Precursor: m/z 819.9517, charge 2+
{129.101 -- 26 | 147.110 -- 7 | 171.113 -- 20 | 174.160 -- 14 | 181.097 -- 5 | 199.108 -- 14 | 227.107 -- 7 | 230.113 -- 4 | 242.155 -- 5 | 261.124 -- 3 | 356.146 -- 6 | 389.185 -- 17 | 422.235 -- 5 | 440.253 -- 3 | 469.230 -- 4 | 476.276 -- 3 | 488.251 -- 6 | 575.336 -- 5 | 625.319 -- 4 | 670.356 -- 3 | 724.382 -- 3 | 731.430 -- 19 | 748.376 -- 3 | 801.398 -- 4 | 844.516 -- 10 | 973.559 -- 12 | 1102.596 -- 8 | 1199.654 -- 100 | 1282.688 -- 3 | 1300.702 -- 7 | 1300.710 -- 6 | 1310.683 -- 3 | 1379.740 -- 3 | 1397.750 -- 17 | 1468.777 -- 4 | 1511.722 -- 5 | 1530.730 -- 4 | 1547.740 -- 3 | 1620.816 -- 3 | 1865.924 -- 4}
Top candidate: LGAPTPEEIGVVETVK - 99%
Mods: none
Monoisotopic mass: 1637.8876 Da
Error: +0.8 ppm
Share of listed intensity explained: 73%
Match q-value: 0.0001
Assignments:
mz,ion
129.10,y1-H2O+
171.11,b2+
181.10,internal-PT-H2O
199.11,internal-PT
356.15,internal-PEE
422.24,b5-H2O+
440.25,b5+
469.23,internal-PEEI
476.28,y4+
575.34,y5+
625.32,internal-PEEIGV
731.43,y7+
844.52,y8+
973.56,y9+
1102.60,y10+
1199.65,y11+
1282.69,y12-H2O+
1300.70,y12+
1379.74,y13-H2O+
1397.75,y13+
1468.78,y14+

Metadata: Proteins were digested with trypsin.